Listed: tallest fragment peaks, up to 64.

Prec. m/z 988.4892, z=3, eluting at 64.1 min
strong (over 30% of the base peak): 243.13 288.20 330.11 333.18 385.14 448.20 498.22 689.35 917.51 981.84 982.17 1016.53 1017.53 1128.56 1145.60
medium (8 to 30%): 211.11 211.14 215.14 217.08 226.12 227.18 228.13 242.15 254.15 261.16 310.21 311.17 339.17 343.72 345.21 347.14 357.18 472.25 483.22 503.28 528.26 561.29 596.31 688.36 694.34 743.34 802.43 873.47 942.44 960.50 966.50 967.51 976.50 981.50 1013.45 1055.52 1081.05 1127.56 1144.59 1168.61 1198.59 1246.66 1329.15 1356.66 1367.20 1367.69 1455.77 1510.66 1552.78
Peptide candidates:
* QAM[Oxidation]LPEGAQLIENPVGTAC[Carbamidomethyl]GFFIELNK, 90%
PTMs: oxidation on M3 and carbamidomethylation on C19
Chemical formula: C131H207N33O41S2
Calculated monoisotopic mass: 2962.4569 Da
Protein match: CinA-like protein (VSAL_I1773, B6EN47)
Organism: Aliivibrio salmonicida
Order taken from the database: Q1-M3, L4-G7, A8-Q9, E12-N13, P14-V15, G16-T17, G20-I23, E24-L25, N26-K27
Peaks accounted for: y2 (261.16); b3-NH3 (330.11); b3 (347.14); y4 (503.28); b7 (743.34); b9 (942.44); y8 (967.51); b10 (1055.52); y9 (1127.56); b11 (1168.61); y10 (1198.59); y12 (1356.66); y14 (1552.78)

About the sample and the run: Origin (species): Aliivibrio salmonicida LFI1238. Sample details: strain: LFI1238; medium: minimal medium with 1% beta-chitin as sole carbon source; time: mid-exponential phase. Proteins were digested with trypsin. Acquisition details: instrument Q Exactive, fragmentation HCD.